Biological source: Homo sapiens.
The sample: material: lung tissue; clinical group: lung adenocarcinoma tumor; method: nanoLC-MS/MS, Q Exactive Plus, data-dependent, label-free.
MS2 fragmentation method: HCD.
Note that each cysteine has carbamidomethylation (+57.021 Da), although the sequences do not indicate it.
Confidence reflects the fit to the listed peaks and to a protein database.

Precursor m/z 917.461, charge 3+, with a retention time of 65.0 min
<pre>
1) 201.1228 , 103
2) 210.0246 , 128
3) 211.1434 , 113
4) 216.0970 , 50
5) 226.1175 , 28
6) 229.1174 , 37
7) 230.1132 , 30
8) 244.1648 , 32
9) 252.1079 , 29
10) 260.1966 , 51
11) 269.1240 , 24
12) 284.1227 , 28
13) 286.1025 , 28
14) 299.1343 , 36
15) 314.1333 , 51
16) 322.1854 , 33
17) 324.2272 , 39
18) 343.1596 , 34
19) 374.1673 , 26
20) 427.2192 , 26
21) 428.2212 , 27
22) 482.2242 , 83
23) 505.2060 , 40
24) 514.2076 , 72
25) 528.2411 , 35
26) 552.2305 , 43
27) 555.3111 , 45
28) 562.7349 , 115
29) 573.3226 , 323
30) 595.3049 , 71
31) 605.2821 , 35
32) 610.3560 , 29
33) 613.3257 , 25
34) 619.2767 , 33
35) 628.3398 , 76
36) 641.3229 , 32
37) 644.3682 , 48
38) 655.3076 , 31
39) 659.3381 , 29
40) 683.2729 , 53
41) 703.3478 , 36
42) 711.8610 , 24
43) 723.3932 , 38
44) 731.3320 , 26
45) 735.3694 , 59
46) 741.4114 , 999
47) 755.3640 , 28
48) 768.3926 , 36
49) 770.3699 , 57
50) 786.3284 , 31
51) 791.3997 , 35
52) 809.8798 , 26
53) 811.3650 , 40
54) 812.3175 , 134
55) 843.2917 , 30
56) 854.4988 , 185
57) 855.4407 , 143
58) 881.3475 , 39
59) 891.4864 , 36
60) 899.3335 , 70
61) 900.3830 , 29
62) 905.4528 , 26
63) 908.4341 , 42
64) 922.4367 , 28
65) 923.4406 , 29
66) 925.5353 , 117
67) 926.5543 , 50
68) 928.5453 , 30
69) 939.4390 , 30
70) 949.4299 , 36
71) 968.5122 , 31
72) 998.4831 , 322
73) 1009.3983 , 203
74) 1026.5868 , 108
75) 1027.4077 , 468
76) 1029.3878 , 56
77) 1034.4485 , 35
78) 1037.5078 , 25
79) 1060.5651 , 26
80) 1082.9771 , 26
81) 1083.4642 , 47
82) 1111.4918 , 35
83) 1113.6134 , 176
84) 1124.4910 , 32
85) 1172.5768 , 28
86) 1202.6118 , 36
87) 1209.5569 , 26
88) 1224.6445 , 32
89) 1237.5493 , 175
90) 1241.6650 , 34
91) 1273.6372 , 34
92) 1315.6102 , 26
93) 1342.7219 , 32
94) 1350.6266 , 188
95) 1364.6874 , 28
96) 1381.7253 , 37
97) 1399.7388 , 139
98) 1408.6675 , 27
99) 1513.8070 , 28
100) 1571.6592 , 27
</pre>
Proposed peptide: ALHDDMESQPLIGTQSTAIPAPTDLK selected as M+1
Probability correct: 0.90
Modified residues: none
Molecular formula: C118H193N31O42S
Theoretical neutral mass: 2748.3640 Da
Organism: Homo sapiens
Observed mass: 2749.361 Da (M+1 peak)
Order not fixed by the main ion series: A1-H3, S8-Q9, P22-D24, L25-K26
What each peak is: internal DL-CO 201.1228, internal PL 211.1434, internal SQ 216.0970, internal QP 226.1175, internal DL 229.1174, internal TQ 230.1132, y2 260.1966, internal PTD 314.1333, b3 322.1854, internal PLI 324.2272, internal GTQS 374.1673, internal PTDL 427.2192, internal PAPTD 482.2242, b9-H2O++ 505.2060, b9++ 514.2076, b5 552.2305, y5-H2O 555.3111, b10++ 562.7349, y5 573.3226, internal PAPTDL 595.3049, internal PLIGTQ 610.3560, b11++ 619.2767, y6 644.3682, b6 683.2729, y7-H2O 723.3932, y7 741.4114, b15-H2O++ 809.8798, b7 812.3175, y8 854.4988, b8-H2O 881.3475, y9 925.5353, b18-H2O++ 939.4390, b9-H2O 1009.3983, y10 1026.5868, b9 1027.4077, y11 1113.6134, a11 1209.5569, y12-NH3 1224.6445, b11 1237.5493, y12 1241.6650, y13 1342.7219, b12 1350.6266, y14-H2O 1381.7253, y14 1399.7388